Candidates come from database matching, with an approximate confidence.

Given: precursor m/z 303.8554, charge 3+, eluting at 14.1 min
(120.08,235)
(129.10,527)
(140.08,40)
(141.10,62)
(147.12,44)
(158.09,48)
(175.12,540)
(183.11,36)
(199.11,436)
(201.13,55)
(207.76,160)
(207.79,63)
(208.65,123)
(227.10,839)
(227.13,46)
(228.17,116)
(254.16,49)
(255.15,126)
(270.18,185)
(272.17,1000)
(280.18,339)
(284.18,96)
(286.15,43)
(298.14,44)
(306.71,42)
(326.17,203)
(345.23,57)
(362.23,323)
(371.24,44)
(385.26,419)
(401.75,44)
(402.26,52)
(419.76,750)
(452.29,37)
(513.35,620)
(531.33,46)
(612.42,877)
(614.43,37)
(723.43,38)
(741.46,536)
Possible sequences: {"APEVKLPR": "99%"}
Monoisotopic mass: 908.5444 Da
Intensity explained: 79%
Protein match: Periaxin (PRX, Q9BXM0)
Location: 771-778
Species: Homo sapiens
Neutral mass: 908.544 Da
Residues the ladder does not order: none
Fragment matches:
y1: 175.12
y2: 272.17
y3: 385.26
y4: 513.35
y5: 612.42
y5++: 306.71
y6: 741.46
y6++: 371.24
y7++: 419.76
y7+++: 280.18
b3: 298.14
y1-NH3: 158.09
y2-H2O: 254.16
y2-NH3: 255.15
y6-H2O++: 362.23
a2: 141.10
internal PE-CO: 199.11
internal PE: 227.10
internal VK: 228.17
internal PEV: 326.17

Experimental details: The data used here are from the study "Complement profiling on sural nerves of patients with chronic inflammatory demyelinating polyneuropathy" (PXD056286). Sample from Homo sapiens. Peptides were produced with trypsin as the protease. Fragmentation: HCD; instrument: Q Exactive HF.